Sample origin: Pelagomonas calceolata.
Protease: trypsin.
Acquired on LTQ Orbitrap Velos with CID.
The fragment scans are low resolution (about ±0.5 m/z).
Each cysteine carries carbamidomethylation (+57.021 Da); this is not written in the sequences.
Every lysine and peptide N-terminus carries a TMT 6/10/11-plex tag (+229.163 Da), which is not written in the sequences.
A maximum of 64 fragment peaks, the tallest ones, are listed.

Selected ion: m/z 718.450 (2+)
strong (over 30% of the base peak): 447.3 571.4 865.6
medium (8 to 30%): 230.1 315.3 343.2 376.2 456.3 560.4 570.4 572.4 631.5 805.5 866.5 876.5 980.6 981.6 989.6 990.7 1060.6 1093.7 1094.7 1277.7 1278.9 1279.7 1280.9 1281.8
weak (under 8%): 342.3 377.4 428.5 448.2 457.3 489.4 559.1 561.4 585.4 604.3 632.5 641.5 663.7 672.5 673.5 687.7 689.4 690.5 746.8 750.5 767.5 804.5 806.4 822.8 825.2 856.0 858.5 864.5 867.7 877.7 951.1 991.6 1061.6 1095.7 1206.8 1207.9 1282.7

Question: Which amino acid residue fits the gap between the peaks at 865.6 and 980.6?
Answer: For a gap of 115.0, the match is aspartate (D), with residue mass 115.0.

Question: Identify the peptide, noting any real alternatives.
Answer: IIDFSAIAK, almost certain

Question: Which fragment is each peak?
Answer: 315.3 = a1+ | 343.2 = b1+ | 376.2 = y1+ | 377.4 = y1+ isotope | 428.5 = a2+ | 447.3 = y2+ | 448.2 = y2+ isotope | 456.3 = b2+ | 457.3 = b2+ isotope | 560.4 = y3+ | 561.4 = y3+ isotope | 571.4 = b3+ | 572.4 = b3+ isotope | 631.5 = y4+ | 632.5 = y4+ isotope | 690.5 = a4+ | 805.5 = b5+ | 806.4 = b5+ isotope | 858.5 = b6-H2O+ | 865.6 = y6+ | 866.5 = y6+ isotope | 876.5 = b6+ | 877.7 = b6+ isotope | 980.6 = y7+ | 981.6 = y7+ isotope | 989.6 = b7+ | 990.7 = b7+ isotope | 1060.6 = b8+ | 1061.6 = b8+ isotope | 1093.7 = y8+ | 1094.7 = y8+ isotope

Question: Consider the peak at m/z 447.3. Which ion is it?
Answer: The peak at m/z 447.3 belongs to y2+, i.e. the last 2 residues (AK), charge 1+.

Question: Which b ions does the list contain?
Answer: b1, b2, b3, b5, b6, b7 and b8.